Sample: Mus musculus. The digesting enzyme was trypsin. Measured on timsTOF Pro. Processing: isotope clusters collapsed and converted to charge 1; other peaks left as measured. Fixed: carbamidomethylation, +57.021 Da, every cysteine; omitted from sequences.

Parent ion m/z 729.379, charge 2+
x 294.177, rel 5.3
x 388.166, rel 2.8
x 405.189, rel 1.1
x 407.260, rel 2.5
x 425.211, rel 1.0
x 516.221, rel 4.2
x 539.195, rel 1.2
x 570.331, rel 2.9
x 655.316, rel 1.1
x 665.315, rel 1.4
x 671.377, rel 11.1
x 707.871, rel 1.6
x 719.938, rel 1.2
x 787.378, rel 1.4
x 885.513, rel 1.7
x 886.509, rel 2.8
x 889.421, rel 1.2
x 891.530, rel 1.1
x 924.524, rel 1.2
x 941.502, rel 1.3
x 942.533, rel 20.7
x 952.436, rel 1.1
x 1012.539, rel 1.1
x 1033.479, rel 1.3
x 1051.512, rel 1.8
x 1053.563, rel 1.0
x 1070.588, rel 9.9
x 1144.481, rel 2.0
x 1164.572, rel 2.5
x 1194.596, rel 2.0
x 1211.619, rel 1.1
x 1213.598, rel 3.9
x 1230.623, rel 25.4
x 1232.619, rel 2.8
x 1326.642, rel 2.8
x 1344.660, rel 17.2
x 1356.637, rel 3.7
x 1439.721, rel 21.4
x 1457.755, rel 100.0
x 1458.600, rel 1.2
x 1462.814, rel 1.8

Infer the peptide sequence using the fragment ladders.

Precursor: m/z 729.379; charge: 2+; neutral mass: 1456.743 Da.

y ions read from the C-terminal end; the starting point is water plus a proton (19.018):
y2 294.177: +275.159 = a mass that would fit F + K
y3 407.260: +113.083 = L/I
y4 570.331: +163.071 = Y
y5 671.377: +101.046 = T
y? 885.513: +214.136 = a mass that would fit L/I + T
y? 942.533: +57.020 = G
y? 1070.588: +128.055 = Q
y? 1230.623: +160.035 = C(+57.02)
y? 1344.660: +114.037 = N
Gap between the last y ion and the whole peptide (MH+): 113.09 = L/I

b ladder, read from the N-terminal end, beginning with a proton (1.007):
b? 388.166: +387.159 = an open gap
b? 516.221: +128.055 = Q
b? 787.378: +271.157 = an open gap
b? 1164.572: +377.194 = an open gap
From the last b ion to the whole peptide (MH+, less water): 275.17 = a mass that would fit F + K

Putting the steps together: LNCQG<214.136>TYL<275.159>. This is not a full sequence. Any L could be I.

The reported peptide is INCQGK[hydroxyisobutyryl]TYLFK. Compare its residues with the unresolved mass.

K[hydroxyisobutyryl] accounts for the 214.136 gap (calc. 214.132).
FK accounts for the 275.159 gap (calc. 275.163).
The whole peptide comes to 1456.738 Da, against 1456.743 measured.

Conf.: probable
Ion assignments: {"1457.755": "parent", "1230.623": "y(9)", "942.533": "y(7)", "1344.660": "y(10)", "671.377": "y(5)", "1070.588": "y(8)", "294.177": "y(2)", "516.221": "b(4)", "1213.598": "y(9)-NH3", "570.331": "y(4)", "388.166": "b(3)", "1326.642": "y(10)-H2O", "1164.572": "b(9)", "407.260": "y(3)", "885.513": "y(6)", "787.378": "b(6)", "1033.479": "b(8)-H2O", "924.524": "y(7)-H2O", "1053.563": "y(8)-NH3"}